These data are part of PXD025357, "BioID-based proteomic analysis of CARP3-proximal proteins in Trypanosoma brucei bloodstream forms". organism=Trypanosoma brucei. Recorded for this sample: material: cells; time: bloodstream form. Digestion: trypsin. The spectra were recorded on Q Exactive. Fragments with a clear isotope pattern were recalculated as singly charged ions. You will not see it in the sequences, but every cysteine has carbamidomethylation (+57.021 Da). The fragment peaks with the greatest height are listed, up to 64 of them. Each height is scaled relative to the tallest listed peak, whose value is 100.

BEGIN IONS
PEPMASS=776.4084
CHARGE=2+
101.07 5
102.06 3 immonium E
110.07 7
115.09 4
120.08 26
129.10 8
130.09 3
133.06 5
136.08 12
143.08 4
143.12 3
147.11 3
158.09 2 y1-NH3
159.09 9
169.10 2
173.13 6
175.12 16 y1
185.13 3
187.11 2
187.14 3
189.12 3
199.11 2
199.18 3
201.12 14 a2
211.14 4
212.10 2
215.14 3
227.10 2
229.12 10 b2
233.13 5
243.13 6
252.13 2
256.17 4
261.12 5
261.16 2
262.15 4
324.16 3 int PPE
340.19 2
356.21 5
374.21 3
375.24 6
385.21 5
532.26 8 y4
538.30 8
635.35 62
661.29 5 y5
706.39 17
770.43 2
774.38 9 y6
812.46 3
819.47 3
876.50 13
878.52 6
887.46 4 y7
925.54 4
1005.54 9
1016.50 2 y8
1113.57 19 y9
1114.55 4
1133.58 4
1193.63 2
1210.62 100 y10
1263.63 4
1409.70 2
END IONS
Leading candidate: DLLPPELLEPMER
Confidence: confident
PTMs: none | Chemical formula: C69H114N16O22S | Explained intensity: 38% | Backbone bonds with an ion: 9 of 12 | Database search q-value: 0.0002 | Protein: T. brucei spp.-specific protein (Tb08.6H23.240, Q57U48) | Neutral mass: 1550.802 Da | Order not fixed by the main ion series: D1-L2, P10-E12